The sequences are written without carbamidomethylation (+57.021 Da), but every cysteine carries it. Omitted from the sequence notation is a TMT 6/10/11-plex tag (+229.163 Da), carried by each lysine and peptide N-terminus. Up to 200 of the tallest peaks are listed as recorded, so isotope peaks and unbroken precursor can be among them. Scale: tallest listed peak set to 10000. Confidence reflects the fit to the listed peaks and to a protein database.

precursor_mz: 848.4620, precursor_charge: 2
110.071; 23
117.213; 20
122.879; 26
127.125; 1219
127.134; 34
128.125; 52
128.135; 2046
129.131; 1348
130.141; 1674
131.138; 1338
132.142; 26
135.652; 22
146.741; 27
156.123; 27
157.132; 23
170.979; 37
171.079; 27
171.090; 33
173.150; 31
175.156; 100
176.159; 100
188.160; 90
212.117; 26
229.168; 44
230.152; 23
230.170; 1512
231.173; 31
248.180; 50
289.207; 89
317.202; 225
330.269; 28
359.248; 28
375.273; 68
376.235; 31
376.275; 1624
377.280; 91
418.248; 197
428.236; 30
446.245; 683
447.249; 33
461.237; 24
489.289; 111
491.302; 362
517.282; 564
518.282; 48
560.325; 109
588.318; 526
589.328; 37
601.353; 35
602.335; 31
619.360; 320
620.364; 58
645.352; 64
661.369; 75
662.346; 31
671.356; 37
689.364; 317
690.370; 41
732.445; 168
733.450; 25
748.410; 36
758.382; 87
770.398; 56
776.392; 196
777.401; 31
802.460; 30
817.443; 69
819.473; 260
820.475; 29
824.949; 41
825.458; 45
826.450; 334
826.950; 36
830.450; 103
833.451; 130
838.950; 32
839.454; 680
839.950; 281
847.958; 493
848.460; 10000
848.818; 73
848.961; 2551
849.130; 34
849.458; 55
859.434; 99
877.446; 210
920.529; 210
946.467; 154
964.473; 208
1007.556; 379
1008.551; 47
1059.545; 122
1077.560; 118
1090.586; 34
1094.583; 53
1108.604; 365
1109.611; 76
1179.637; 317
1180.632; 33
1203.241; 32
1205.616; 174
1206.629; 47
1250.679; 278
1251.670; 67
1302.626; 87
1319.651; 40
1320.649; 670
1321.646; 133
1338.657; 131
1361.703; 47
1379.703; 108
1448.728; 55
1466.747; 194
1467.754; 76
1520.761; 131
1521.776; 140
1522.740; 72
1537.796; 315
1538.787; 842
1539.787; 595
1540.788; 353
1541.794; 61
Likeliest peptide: SEAATSTSLQDK
Estimated probability: 99%
Also possible: nothing close
Modifications: only the fixed ones
Calculated monoisotopic mass: 1694.9092 Da
Precursor error: +0.1 ppm
Matched intensity: 85%
Cleavages seen: 11 of 11
Protein's organism: Gallus gallus
Observed mass: 1694.909 Da
Residues the ladder does not order: none
Annotated peaks: 127.125 (tag reporter), 127.134 (tag reporter), 128.125 (tag reporter), 128.135 (tag reporter), 129.131 (tag reporter), 130.141 (tag reporter), 131.138 (tag reporter), 132.142 (tag reporter iso1), 230.170 (intact tag), 231.173 (intact tag iso1), 289.207 (a1+), 317.202 (b1+), 359.248 (y1-NH3+), 376.275 (y1+), 377.280 (y1+ iso1), 418.248 (a2+), 428.236 (b2-H2O+), 446.245 (b2+), 447.249 (b2+ iso1), 489.289 (a3+), 491.302 (y2+), 517.282 (b3+), 518.282 (b3+ iso1), 560.325 (a4+), 588.318 (b4+), 601.353 (y3-H2O+), 602.335 (y3-NH3+), 619.360 (y3+), 620.364 (y3+ iso1), 661.369 (a5+), 671.356 (b5-H2O+), 689.364 (b5+), 690.370 (b5+ iso1), 732.445 (y4+), 733.450 (y4+ iso1), 758.382 (b6-H2O+), 776.392 (b6+), 777.401 (b6+ iso1), 819.473 (y5+), 820.475 (y5+ iso1), 839.454 (precursor-H2O++), 839.950 (precursor-H2O++ iso1), 848.460 (precursor++), 848.961 (precursor++ iso1), 849.458 (precursor++ iso2), 859.434 (b7-H2O+), 877.446 (b7+), 920.529 (y6+), 946.467 (b8-H2O+), 964.473 (b8+), 1007.556 (y7+), 1008.551 (y7+ iso1), 1059.545 (b9-H2O+), 1077.560 (b9+), 1090.586 (y8-H2O+), 1108.604 (y8+), 1109.611 (y8+ iso1), 1179.637 (y9+), 1180.632 (y9+ iso1), 1205.616 (b10+), 1206.629 (b10+ iso1), 1250.679 (y10+), 1302.626 (b11-H2O+), 1320.649 (b11+), 1321.646 (b11+ iso1), 1361.703 (y11-H2O+)

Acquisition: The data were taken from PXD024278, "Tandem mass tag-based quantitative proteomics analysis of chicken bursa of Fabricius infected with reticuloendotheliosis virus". Sample origin: Gallus gallus. Sample conditions: strain: specific-pathogen-free chicken; material: bursa of Fabricius; fraction: 5. Digestion of the proteins employed trypsin. Mass spectrometer: Q Exactive Plus. Fragmentation method: HCD.